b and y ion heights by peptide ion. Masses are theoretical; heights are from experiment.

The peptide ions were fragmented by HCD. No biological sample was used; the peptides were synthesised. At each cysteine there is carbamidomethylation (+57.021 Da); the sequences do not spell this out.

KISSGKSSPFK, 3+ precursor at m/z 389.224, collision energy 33
pk 147.113 656 <y1>, pk 196.121 39 <y3++>, pk 237.140 24 <b5++>, pk 239.637 21 <y4++>, pk 242.186 67 <b2>,
pk 294.181 397 <y2>, pk 301.187 14 <b6++>, pk 329.218 31 <b3>, pk 344.703 18 <b7++>, pk 347.200 41 <y6++>,
pk 375.711 118 <y7++>, pk 388.219 99 <b8++>, pk 391.234 999 <y3>, pk 416.250 19 <b4>, pk 419.227 295 <y8++>,
pk 436.745 15 <b9++>, pk 462.743 543 <y9++>, pk 473.272 138 <b5>, pk 478.266 330 <y4>, pk 510.280 36 <b10++>,
pk 519.285 164 <y10++>, pk 565.298 657 <y5>, pk 601.367 65 <b6>, pk 693.393 80 <y6>, pk 750.414 231 <y7>,
pk 775.431 26 <b8>, pk 837.446 228 <y8>, pk 924.479 287 <y9>

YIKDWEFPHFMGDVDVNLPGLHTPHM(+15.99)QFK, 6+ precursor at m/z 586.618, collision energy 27
pk 147.113 27 <y1>, pk 277.155 32 <b2>, pk 294.181 18 <y2>, pk 353.682 6 <b5++>, pk 402.197 11 <y6++>,
pk 418.203 22 <b6++>, pk 422.240 12 <y3>, pk 436.889 362 <y11+++>, pk 452.721 6 <y7++>, pk 455.221 4 <b10+++>,
pk 474.583 21 <y12+++>, pk 491.737 10 <b7++>, pk 512.598 11 <y13+++>, pk 520.277 26 <b4>, pk 521.250 43 <y8++>,
pk 545.621 14 <y14+++>, pk 556.250 38 <b13+++>, pk 569.275 25 <y4>, pk 577.792 30 <y9++>, pk 583.963 16 <y15+++>,
pk 589.273 5 <b14+++>, pk 606.303 79 <y10++>, pk 608.793 18 <b9++>, pk 627.615 41 <b15+++>, pk 654.830 999 <y11++>,
pk 655.328 739 <y17+++>, pk 682.327 19 <b10++>, pk 706.334 30 <y5>, pk 711.372 55 <y12++>, pk 747.847 19 <b11++>,
pk 768.393 60 <y13++>, pk 776.358 18 <b12++>, pk 803.387 77 <y6>, pk 833.872 210 <b13++>, pk 875.441 7 <y15++>,
pk 883.406 71 <b14++>, pk 904.435 22 <y7>, pk 940.919 307 <b15++>, pk 982.467 24 <b7>, pk 990.453 63 <b16++>,
pk 1041.493 6 <y8>, pk 1047.475 24 <b17++>, pk 1216.579 4 <b9>

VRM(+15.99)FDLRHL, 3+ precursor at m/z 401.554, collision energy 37
pk 132.102 585 <y1>, pk 202.110 104 <b3++>, pk 213.135 64 <y3++>, pk 256.177 680 <b2>, pk 269.161 546 <y2>,
pk 269.677 703 <y4++>, pk 403.212 250 <b3>, pk 425.262 999 <y3>, pk 467.750 114 <b7++>, pk 538.346 532 <y4>,
pk 550.281 117 <b4>, pk 653.373 305 <y5>, pk 665.308 238 <b5>

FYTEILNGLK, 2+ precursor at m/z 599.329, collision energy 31
pk 147.113 84 <y1>, pk 260.197 15 <y2>, pk 311.139 240 <b2>, pk 317.218 97 <y3>, pk 412.187 22 <b3>,
pk 431.261 121 <y4>, pk 541.229 12 <b4>, pk 544.345 169 <y5>, pk 657.429 220 <y6>, pk 767.397 18 <b6>,
pk 786.472 249 <y7>, pk 887.520 999 <y8>, pk 1050.583 136 <y9>

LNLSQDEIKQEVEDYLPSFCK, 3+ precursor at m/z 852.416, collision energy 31
pk 147.113 50 <y1>, pk 228.134 662 <b2>, pk 271.126 11 <y4++>, pk 307.143 263 <y2>, pk 319.652 16 <y5++>,
pk 341.218 98 <b3>, pk 428.250 30 <b4>, pk 454.212 131 <y3>, pk 541.244 101 <y4>, pk 585.312 12 <b10++>,
pk 638.297 999 <y5>, pk 649.833 23 <b11++>, pk 671.336 11 <b6>, pk 699.367 12 <b12++>, pk 751.381 159 <y6>,
pk 800.378 36 <b7>, pk 821.402 17 <b14++>, pk 821.893 57 <y13++>, pk 878.435 15 <y14++>, pk 913.463 32 <b8>,
pk 914.444 119 <y7>, pk 959.476 20 <b16++>, pk 1000.469 24 <y16++>, pk 1029.471 83 <y8>, pk 1064.499 23 <y17++>,
pk 1108.015 89 <y18++>, pk 1158.514 119 <y9>, pk 1164.557 42 <y19++>, pk 1221.578 17 <y20++>, pk 1257.582 50 <y10>,
pk 1298.659 34 <b11>, pk 1386.625 48 <y11>, pk 1514.683 28 <y12>, pk 1642.778 25 <y13>

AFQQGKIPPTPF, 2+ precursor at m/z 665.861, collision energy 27
pk 166.086 100 <y1>, pk 219.113 83 <b2>, pk 263.139 999 <y2>, pk 347.171 92 <b3>, pk 364.187 56 <y3>,
pk 435.745 12 <b8++>, pk 461.239 39 <y4>, pk 475.230 57 <b4>, pk 532.251 51 <b5>, pk 534.795 18 <b10++>,
pk 556.809 34 <y10++>, pk 558.292 779 <y5>, pk 660.346 102 <b6>, pk 671.376 45 <y6>, pk 773.430 643 <b7>,
pk 799.471 24 <y7>, pk 856.493 189 <y8>, pk 870.483 35 <b8>, pk 967.536 80 <b9>, pk 984.551 111 <y9>,
pk 1068.584 315 <b10>, pk 1112.610 22 <y10>

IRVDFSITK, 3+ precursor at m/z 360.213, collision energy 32
pk 147.113 456 <y1>, pk 242.648 52 <b4++>, pk 248.160 664 <y2>, pk 270.192 162 <b2>, pk 361.245 143 <y3>,
pk 369.261 47 <b3>, pk 448.277 198 <y4>, pk 483.274 15 <y8++>, pk 484.288 999 <b4>, pk 595.345 32 <y5>,
pk 631.356 129 <b5>, pk 718.388 74 <b6>

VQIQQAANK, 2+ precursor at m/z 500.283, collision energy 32
pk 147.113 57 <y1>, pk 228.134 999 <b2>, pk 261.156 137 <y2>, pk 266.148 2 <y5++>, pk 330.177 22 <y6++>,
pk 332.193 144 <y3>, pk 341.218 72 <b3>, pk 386.719 27 <y7++>, pk 403.230 198 <y4>, pk 450.749 31 <y8++>,
pk 469.277 13 <b4>, pk 531.289 198 <y5>, pk 597.336 8 <b5>, pk 659.347 313 <y6>, pk 668.373 9 <b6>,
pk 739.410 5 <b7>, pk 772.431 951 <y7>, pk 900.490 61 <y8>

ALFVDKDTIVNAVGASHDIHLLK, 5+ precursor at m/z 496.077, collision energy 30
pk 147.113 257 <y1>, pk 185.128 373 <b2>, pk 260.197 160 <y2>, pk 332.197 88 <b3>, pk 373.281 61 <y3>,
pk 397.228 43 <y11+++>, pk 438.259 113 <y7++>, pk 481.775 157 <y8++>, pk 517.293 107 <y9++>, pk 545.804 999 <y10++>,
pk 595.338 397 <y11++>, pk 623.424 50 <y5>, pk 630.857 233 <y12++>, pk 644.351 50 <b12++>, pk 644.362 50 <y18+++>,
pk 687.878 327 <y13++>, pk 875.510 63 <y7>, pk 890.462 121 <b8>, pk 962.542 67 <y8>, pk 1003.546 124 <b9>,
pk 1090.600 113 <y10>

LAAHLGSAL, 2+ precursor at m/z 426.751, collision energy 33
pk 132.102 999 <y1>, pk 185.128 142 <b2>, pk 203.139 212 <y2>, pk 253.658 5 <b5++>, pk 256.166 13 <b3>,
pk 282.169 16 <b6++>, pk 290.171 26 <y3>, pk 325.685 26 <b7++>, pk 361.203 5 <b8++>, pk 393.224 568 <b4>,
pk 460.277 53 <y5>, pk 506.309 291 <b5>, pk 563.330 170 <b6>, pk 597.336 92 <y6>, pk 650.362 345 <b7>,
pk 668.373 121 <y7>, pk 721.399 163 <b8>, pk 739.410 156 <y8>

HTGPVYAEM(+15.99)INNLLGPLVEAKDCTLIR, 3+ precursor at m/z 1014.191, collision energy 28
pk 175.119 237 <y1>, pk 239.114 738 <b2>, pk 288.203 42 <y2>, pk 296.135 67 <b3>, pk 363.682 12 <b7++>,
pk 401.287 34 <y3>, pk 428.203 34 <b8++>, pk 453.247 27 <y7++>, pk 488.766 86 <y8++>, pk 492.257 265 <b5>,
pk 501.721 166 <b9++>, pk 502.335 44 <y4>, pk 553.287 54 <y9++>, pk 558.263 76 <b10++>, pk 602.821 157 <y10++>,
pk 615.285 88 <b11++>, pk 655.320 229 <b6>, pk 659.363 78 <y11++>, pk 662.365 393 <y5>, pk 672.306 455 <b12++>,
pk 707.890 670 <y12++>, pk 726.357 205 <b7>, pk 728.848 813 <b13++>, pk 736.401 827 <y13++>, pk 777.392 344 <y6>,
pk 785.390 56 <b14++>, pk 792.943 266 <y14++>, pk 813.901 67 <b15++>, pk 855.400 201 <b8>, pk 905.487 267 <y7>,
pk 906.506 146 <y16++>, pk 918.969 24 <b17++>, pk 963.527 68 <y17++>, pk 968.503 26 <b18++>, pk 976.524 405 <y8>,
pk 1002.435 238 <b9>, pk 1020.070 33 <y18++>, pk 1093.587 43 <y19++>, pk 1105.567 632 <y9>, pk 1115.519 207 <b10>,
pk 1158.109 62 <y20++>, pk 1190.104 24 <b22++>, pk 1193.627 79 <y21++>, pk 1204.635 301 <y10>, pk 1229.562 92 <b11>,
pk 1317.719 83 <y11>, pk 1324.693 23 <y23++>, pk 1343.605 157 <b12>, pk 1373.219 46 <y24++>, pk 1401.730 147 <y25++>,
pk 1414.772 537 <y12>, pk 1456.689 126 <b13>, pk 1471.794 999 <y13>, pk 1569.773 145 <b14>, pk 1584.878 357 <y14>,
pk 1626.794 112 <b15>, pk 1697.962 26 <y15>

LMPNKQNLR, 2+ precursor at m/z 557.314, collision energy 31
pk 175.119 46 <y1>, pk 245.132 49 <b2>, pk 288.203 6 <y2>, pk 329.703 17 <y5++>, pk 386.725 87 <y6++>,
pk 402.246 29 <y3>, pk 435.251 999 <y7++>, pk 500.771 119 <y8++>, pk 530.305 109 <y4>, pk 658.399 127 <y5>,
pk 772.442 116 <y6>, pk 869.495 661 <y7>

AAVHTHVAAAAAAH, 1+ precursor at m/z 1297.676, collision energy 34
pk 156.077 291 <y1>, pk 480.257 591 <b5>, pk 617.315 845 <b6>, pk 716.384 999 <b7>, pk 787.421 717 <b8>,
pk 858.458 700 <b9>, pk 929.495 601 <b10>, pk 1000.532 529 <b11>, pk 1071.569 517 <b12>, pk 1142.607 361 <b13>

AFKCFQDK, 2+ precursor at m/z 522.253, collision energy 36
pk 147.113 190 <y1>, pk 219.113 78 <b2>, pk 262.140 288 <y2>, pk 347.208 19 <b3>, pk 349.152 6 <y5++>,
pk 390.198 163 <y3>, pk 413.200 322 <y6++>, pk 486.734 164 <y7++>, pk 507.238 97 <b4>, pk 537.267 366 <y4>,
pk 654.307 27 <b5>, pk 697.297 999 <y5>, pk 782.365 10 <b6>, pk 825.392 547 <y6>, pk 897.392 12 <b7>,
pk 972.461 41 <y7>